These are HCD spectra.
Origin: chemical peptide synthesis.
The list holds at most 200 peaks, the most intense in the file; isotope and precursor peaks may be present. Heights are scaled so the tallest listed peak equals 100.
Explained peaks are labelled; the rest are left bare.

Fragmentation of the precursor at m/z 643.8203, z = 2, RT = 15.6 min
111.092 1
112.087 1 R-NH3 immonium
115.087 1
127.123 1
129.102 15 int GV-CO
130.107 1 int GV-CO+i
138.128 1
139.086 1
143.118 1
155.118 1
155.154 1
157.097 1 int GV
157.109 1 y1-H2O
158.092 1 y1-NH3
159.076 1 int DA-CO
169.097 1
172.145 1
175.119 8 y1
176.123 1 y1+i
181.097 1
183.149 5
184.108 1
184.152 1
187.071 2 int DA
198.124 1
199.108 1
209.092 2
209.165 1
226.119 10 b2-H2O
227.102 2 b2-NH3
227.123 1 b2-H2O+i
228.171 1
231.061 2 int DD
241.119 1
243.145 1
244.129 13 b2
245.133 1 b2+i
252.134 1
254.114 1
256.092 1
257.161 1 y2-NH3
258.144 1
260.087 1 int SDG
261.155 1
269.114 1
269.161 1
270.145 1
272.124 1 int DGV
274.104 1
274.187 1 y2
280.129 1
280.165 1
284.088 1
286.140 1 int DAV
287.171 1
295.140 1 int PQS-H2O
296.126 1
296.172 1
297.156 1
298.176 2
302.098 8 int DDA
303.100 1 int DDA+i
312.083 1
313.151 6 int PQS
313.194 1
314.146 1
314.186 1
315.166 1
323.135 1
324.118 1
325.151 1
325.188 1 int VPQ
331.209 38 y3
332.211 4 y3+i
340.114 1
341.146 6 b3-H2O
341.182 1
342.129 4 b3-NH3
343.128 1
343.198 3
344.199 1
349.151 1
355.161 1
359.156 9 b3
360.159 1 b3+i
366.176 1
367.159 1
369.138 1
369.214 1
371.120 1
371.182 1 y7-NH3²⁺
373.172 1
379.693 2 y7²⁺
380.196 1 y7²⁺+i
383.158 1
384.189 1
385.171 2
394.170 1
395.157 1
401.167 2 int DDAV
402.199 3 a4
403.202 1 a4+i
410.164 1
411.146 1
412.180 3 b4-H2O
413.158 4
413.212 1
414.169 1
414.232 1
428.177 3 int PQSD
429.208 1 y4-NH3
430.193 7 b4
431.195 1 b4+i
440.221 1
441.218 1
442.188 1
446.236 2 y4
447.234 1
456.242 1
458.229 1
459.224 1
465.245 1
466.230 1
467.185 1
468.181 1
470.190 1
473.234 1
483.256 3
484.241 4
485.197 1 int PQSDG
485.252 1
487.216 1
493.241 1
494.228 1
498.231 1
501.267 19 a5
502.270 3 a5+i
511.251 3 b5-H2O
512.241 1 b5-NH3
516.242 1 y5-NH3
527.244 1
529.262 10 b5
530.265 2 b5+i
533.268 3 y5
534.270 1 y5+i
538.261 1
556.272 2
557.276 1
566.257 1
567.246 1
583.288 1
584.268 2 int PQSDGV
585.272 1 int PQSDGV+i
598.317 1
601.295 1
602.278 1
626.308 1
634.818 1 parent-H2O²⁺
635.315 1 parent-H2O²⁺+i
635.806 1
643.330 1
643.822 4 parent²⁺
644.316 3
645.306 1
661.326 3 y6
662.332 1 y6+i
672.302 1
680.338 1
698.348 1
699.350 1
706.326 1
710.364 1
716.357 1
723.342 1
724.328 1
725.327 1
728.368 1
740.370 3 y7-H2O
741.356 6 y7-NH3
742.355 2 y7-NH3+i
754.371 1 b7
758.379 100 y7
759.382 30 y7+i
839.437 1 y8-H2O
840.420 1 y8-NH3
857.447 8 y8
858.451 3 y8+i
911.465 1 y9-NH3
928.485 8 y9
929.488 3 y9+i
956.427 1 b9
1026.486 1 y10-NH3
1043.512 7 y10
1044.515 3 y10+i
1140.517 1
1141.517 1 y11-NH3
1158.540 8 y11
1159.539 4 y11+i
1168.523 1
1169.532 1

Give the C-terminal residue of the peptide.
R, that is, arginine.

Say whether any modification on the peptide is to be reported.
No, none.

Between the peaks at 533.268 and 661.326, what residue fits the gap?
A gap of 128.058 fits glutamine (Q), residue mass 128.059.

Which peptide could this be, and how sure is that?
KDDAVPQSDGVR
Confidence: 99%

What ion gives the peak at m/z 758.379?
m/z 758.379 = y7; the last 7 residues (PQSDGVR), charge 1+.

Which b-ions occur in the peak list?
b2, b3, b4, b5, b7 and b9.